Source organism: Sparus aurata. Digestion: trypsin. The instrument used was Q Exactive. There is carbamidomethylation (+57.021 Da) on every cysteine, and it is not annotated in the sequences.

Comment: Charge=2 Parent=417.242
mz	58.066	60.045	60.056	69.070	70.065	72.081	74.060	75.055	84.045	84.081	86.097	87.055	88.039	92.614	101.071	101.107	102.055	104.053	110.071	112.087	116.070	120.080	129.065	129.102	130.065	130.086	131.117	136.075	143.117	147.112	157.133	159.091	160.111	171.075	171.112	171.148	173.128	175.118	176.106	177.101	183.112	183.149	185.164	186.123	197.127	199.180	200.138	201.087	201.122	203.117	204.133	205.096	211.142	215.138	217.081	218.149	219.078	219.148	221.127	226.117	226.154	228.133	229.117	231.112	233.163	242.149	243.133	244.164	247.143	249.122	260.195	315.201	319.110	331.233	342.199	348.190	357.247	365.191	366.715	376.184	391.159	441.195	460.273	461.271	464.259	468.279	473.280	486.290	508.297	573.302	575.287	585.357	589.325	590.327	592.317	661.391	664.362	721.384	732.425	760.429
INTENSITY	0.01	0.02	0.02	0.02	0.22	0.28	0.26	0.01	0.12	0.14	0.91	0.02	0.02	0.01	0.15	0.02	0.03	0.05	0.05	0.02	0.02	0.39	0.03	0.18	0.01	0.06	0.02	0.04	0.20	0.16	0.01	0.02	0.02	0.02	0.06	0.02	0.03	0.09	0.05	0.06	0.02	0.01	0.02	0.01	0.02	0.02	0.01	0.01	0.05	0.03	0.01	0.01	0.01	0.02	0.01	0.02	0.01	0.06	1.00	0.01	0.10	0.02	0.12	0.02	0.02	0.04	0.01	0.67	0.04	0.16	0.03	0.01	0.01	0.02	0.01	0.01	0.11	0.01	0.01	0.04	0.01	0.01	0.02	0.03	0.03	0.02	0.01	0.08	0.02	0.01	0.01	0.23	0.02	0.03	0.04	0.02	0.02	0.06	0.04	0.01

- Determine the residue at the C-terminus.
  K = lysine.

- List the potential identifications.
  TFVELPK
Probability correct: 0.99

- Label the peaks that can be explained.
  147.11 y1 +K
244.16 y2 +P
357.25 y3 +L
486.29 y4 +E
585.36 y5 +V
732.43 y6 +F
366.72 y6(2+)
249.12 b2 +TF
348.19 b3 +V
129.10 y1-H2O
130.09 y1-NH3
226.15 y2-H2O
468.28 y4-H2O
231.11 b2-H2O
74.06 a1
221.13 a2
183.15 internal LP-CO
201.12 internal VE-CO
211.14 internal LP
215.14 internal EL-CO
219.15 internal FV-CO
229.12 internal VE
243.13 internal EL
247.14 internal FV
342.20 internal VEL
376.18 internal FVE
70.07 imm(P)
72.08 imm(V)
84.05 imm(E-H2O)
84.08 imm(K-NH3)
86.10 imm(L/I)
101.11 imm(K)
102.06 imm(E)
120.08 imm(F)

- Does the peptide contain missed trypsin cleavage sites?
  No, none.